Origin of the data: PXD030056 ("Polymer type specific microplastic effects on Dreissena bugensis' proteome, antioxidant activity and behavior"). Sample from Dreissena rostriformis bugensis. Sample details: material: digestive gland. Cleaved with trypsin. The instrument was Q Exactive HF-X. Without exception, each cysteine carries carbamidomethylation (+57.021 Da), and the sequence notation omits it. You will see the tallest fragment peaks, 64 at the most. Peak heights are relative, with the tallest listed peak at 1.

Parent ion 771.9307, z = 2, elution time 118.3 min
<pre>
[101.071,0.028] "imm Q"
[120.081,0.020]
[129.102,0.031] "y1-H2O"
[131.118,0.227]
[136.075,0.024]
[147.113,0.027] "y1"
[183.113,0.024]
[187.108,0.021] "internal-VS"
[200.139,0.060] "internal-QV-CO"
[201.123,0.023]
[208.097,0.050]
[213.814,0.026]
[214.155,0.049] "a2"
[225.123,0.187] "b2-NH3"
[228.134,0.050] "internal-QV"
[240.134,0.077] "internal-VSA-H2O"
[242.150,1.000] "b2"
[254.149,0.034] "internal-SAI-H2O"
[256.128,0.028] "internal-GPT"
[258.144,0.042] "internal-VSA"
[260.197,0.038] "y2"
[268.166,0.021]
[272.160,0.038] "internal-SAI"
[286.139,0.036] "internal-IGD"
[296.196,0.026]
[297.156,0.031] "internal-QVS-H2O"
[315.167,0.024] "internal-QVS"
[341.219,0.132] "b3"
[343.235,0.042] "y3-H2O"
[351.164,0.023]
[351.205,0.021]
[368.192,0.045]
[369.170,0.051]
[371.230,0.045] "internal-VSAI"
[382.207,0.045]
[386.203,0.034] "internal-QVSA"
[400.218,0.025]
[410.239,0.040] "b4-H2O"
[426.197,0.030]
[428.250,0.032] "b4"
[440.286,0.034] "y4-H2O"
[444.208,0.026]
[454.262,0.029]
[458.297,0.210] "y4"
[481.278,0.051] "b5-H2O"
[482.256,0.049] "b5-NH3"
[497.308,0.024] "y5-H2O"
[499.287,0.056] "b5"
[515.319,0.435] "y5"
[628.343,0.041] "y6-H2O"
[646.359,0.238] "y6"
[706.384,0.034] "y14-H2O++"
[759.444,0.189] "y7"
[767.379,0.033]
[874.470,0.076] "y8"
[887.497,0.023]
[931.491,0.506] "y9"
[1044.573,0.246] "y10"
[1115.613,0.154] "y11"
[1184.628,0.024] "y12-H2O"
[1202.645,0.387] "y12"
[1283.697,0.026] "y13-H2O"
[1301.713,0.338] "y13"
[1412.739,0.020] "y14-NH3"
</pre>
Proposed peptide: IQVSAIGDIMGPTLK (very strong)
Modifications: none
Monoisotopic mass: 1541.8487 Da
Error: -1.2 ppm
Cleavages seen: 12 of 14
Order not fixed by the main ion series: I1-Q2, P12-T13